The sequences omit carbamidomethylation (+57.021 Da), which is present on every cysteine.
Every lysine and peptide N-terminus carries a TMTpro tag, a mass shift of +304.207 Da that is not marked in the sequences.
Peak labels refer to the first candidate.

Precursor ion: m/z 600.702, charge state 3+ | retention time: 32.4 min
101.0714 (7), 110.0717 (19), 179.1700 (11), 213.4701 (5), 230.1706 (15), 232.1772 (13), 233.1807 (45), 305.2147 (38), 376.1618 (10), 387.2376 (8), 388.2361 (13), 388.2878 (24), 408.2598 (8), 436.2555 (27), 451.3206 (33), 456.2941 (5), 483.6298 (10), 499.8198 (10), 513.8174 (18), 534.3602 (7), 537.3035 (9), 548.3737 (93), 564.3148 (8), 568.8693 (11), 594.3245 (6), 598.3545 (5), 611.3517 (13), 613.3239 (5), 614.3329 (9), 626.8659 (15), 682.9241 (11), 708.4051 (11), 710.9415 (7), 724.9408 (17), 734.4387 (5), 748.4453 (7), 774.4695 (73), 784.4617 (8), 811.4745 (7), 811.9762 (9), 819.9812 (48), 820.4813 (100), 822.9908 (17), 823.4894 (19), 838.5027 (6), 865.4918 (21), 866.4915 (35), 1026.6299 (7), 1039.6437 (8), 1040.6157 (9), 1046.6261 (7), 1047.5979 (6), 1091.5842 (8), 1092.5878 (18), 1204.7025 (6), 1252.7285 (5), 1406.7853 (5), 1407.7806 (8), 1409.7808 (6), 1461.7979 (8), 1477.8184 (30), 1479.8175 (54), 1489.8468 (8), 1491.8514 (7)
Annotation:
- y_1 +K, 451.3206
- y_2 +P, 548.3737
- y_4 +PE, 774.4695
- y_7 2+ +TGK, 682.9241
- b_1 +M, 436.2555
- b_2 +T, 537.3035
- b_3 +G, 594.3245
- b_4 +K, 1026.6299
- b_4 2+, 513.8174
- b_6 +PE, 1252.7285
- b_6 2+, 626.8659
- a_1, 408.2598
- intact tag, 305.2147
Peptide candidates:
1. MTGKPEPK	almost certain, 99%
Explained intensity: 31%
Cleavages seen: 6 of 7

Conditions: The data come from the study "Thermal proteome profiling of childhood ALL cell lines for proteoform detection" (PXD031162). Species sampled: Homo sapiens. Experimental condition: material: cells; health: childhood B cell precursor acute lymphoblastic leukemia; extract: soluble protein after heat treatment; fraction: 55. Proteins were cut into peptides with trypsin. Setup: Q Exactive HF, HCD.